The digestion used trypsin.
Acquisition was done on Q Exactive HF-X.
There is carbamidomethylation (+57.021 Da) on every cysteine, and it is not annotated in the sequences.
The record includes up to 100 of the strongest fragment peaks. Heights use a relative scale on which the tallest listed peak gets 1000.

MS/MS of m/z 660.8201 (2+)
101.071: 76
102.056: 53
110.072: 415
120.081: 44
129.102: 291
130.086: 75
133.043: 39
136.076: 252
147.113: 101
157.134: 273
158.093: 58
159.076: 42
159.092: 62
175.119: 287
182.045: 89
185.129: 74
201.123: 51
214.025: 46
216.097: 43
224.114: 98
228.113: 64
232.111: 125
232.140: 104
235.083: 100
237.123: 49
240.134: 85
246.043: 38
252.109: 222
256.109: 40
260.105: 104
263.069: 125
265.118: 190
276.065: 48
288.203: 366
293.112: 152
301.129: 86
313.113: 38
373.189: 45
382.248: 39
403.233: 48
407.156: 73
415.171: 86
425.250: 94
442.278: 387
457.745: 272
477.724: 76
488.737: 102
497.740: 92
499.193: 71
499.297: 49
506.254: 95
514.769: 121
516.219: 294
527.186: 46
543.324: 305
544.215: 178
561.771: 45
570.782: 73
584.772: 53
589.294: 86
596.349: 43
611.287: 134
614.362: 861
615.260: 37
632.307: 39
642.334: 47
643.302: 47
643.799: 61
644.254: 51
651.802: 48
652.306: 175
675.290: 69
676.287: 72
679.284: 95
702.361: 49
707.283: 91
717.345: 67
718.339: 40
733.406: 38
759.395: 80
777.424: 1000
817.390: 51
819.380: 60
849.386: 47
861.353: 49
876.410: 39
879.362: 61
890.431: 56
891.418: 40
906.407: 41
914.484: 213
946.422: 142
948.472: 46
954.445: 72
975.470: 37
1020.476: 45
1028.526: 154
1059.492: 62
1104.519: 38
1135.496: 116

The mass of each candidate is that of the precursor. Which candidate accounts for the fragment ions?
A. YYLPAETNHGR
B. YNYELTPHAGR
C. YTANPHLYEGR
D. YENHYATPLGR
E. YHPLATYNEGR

The answer is D, YENHYATPLGR. Counting the matched b and y ions gives 2 for A, 2 for B, 3 for C, 15 for D and 3 for E.

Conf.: 99%
Annotated peaks: 102.056 [Imm-E] | 110.072 [Imm-H] | 136.076 [Imm-Y] | 158.093 [y1-NH3] | 175.119 [y1] | 224.114 [internal NH-CO] | 232.140 [y2] | 252.109 [internal NH] | 265.118 [a2] | 293.112 [b2] | 301.129 [internal HY] | 407.156 [b3] | 415.171 [internal NHY] | 425.250 [y4-NH3] | 442.278 [y4] | 457.745 [y8++] | 506.254 [y9-NH3++] | 514.769 [y9++] | 516.219 [a4] | 527.186 [b4-NH3] | 543.324 [y5] | 544.215 [b4] | 596.349 [y6-H2O] | 614.362 [y6] | 652.306 [parent-NH3++] | 679.284 [a5] | 707.283 [b5] | 777.424 [y7] | 861.353 [b7-H2O] | 879.362 [b7] | 914.484 [y8] | 1028.526 [y9]